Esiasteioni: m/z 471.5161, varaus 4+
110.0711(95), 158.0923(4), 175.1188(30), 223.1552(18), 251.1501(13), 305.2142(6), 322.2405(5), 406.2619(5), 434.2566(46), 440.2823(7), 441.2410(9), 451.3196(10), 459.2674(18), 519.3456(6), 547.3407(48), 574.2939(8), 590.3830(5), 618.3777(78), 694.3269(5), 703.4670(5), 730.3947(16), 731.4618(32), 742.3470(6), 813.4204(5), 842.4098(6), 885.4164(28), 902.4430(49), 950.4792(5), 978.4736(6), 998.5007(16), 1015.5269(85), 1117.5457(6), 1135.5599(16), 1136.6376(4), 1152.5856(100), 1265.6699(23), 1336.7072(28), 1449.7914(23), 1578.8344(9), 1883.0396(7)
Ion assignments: 175.1188 = y(1), 459.2674 = y(4), 574.2939 = y(5), 730.3947 = y(6), 902.4430 = y(8), 1015.5269 = y(9), 1152.5856 = y(10), 1265.6699 = y(11), 1336.7072 = y(12), 1449.7914 = y(13), 434.2566 = b(1), 547.3407 = b(2), 618.3777 = b(3), 731.4618 = b(4), 158.0923 = y(1)-NH3, 885.4164 = y(8)-NH3, 998.5007 = y(9)-NH3, 1135.5599 = y(10)-NH3, 406.2619 = a(1), 519.3456 = a(2), 590.3830 = a(3), 703.4670 = a(4), 1883.0396 = prec, 223.1552 = internal-IH-CO, 251.1501 = internal-IH, 110.0711 = immonium H, 305.2142 = tag ion
Proposed peptide: (tmtpro)-EIAIHIGDRDNAVR
Probability: 0.99
Lower-ranked matches: none in contention
Mods: a TMTpro tag on the N-terminus | Elemental formula: C74[13C]7H136N24[15N]2O25 | Error: +0.4 ppm | Intensity explained: 91% | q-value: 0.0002 | Residues whose order the peaks leave open: G7-D8, N11-V13

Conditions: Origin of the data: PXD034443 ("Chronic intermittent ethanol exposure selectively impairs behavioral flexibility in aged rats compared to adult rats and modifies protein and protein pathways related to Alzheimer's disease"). Sampled organism(s): Rattus norvegicus. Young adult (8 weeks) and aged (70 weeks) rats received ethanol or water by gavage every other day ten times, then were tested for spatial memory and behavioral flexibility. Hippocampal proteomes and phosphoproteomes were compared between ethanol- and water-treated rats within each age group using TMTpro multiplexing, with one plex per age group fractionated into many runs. Experimental condition: material: hippocampus; time: aged (70 weeks old at start); tmt mix: ethanol gavage and water gavage rats; fraction: 21. Peptides were generated by digestion with trypsin. Instrument | Q Exactive HF.